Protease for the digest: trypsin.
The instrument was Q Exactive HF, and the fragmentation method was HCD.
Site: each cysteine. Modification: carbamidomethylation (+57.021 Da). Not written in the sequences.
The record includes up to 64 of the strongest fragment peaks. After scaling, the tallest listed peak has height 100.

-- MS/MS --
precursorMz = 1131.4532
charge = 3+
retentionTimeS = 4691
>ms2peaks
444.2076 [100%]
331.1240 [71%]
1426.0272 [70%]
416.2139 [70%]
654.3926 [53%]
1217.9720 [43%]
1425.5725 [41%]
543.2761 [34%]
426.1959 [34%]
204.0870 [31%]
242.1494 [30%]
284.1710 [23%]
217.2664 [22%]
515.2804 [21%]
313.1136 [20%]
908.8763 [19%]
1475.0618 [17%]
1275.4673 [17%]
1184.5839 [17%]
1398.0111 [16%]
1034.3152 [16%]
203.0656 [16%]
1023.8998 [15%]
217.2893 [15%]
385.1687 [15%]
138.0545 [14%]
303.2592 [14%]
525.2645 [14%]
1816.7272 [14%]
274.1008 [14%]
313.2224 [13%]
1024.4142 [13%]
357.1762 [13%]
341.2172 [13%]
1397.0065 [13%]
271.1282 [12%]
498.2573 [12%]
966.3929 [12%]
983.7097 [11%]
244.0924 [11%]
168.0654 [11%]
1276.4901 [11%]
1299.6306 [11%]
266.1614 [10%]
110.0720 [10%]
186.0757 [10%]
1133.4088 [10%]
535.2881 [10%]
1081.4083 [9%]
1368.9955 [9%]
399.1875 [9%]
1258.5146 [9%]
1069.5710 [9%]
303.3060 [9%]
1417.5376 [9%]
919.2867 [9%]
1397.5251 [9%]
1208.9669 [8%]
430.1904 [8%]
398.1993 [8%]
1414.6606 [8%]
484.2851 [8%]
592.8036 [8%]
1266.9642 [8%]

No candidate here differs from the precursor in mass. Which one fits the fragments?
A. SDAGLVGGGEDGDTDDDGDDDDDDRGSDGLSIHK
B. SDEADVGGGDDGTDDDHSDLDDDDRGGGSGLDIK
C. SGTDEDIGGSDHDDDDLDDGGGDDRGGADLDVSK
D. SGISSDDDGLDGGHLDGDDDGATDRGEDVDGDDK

Option A: SDAGLVGGGEDGDTDDDGDDDDDDRGSDGLSIHK.

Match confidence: 0.99
Interpreted peaks: 284.1710 (y2+), 484.2851 (y4+), 654.3926 (y6+), 1069.5710 (y10+), 535.2881 (y10++), 1184.5839 (y11+), 592.8036 (y11++), 1299.6306 (y12+), 1414.6606 (y13+), 1816.7272 (y17+), 908.8763 (y17++), 966.3929 (y18++), 1023.8998 (y19++), 1081.4083 (y20++), 1217.9720 (y23++), 1275.4673 (y24++), 1397.0065 (y27++), 1475.0618 (y29++), 203.0656 (b2+), 274.1008 (b3+), 331.1240 (b4+), 444.2076 (b5+), 543.2761 (b6+), 266.1614 (y2-H2O+), 1208.9669 (y23-H2O++), 1266.9642 (y24-NH3++), 313.1136 (b4-H2O+), 426.1959 (b5-H2O+), 525.2645 (b6-H2O+), 416.2139 (a5+), 515.2804 (a6+), 242.1494 (internal-AGL), 244.0924 (internal-DAG), 341.2172 (internal-AGLV), 357.1762 (internal-DAGL), 110.0720 (imm. H)